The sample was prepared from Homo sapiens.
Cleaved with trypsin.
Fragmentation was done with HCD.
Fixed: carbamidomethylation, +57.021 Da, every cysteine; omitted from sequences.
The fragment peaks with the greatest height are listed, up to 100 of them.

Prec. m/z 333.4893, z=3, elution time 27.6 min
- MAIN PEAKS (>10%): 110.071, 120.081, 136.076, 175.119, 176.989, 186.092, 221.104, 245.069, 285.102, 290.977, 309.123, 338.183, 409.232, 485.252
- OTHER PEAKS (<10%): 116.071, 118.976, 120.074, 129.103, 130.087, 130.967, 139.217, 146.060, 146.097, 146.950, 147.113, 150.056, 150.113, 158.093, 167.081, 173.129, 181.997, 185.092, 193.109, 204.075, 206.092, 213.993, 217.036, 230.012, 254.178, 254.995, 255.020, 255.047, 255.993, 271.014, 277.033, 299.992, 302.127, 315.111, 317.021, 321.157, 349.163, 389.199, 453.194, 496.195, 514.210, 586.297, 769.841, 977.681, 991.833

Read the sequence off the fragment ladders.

The neutral mass is 997.446 Da for the 3+ precursor at m/z 333.4893.

y series | from C-terminus | start H2O + H+ (19.018):
y1 175.119: +156.101 = R
y2 338.183: +163.064 = Y
y3 485.252: +147.069 = F
y4 586.297: +101.045 = T
Mass difference, last y ion to MH+: 412.16 = an unresolved gap

Reading from the N-terminal end, the b series starts at a proton (1.007):
b2 285.102: +284.095 = a gap, perhaps H + M(+15.99)
b4 514.210: +229.108 = a gap, perhaps Q + T
From the final b ion to the whole peptide (MH+ minus water): 466.23 = an unresolved gap

Across the two ladders, b 285.102 to the complement of y 586.297: 128.06 = Q

Putting the steps together: (284.095 Da)QTFYR. This is not a full sequence.

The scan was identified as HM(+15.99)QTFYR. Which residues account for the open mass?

- HM(+15.99): calculated 284.094, observed 284.095
The whole peptide comes to 997.444 Da, against 997.446 measured.

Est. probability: 0.99
Identified fragments: immonium H = 110.071; immonium F = 120.081; immonium Y = 136.076; y1-17 = 158.093; y1 = 175.119; b2-64 = 221.104; b2 = 285.102; y2-17 = 321.157; y2 = 338.183; b3-64 = 349.163; y3 = 485.252; b4-18 = 496.195; b4 = 514.210; y4 = 586.297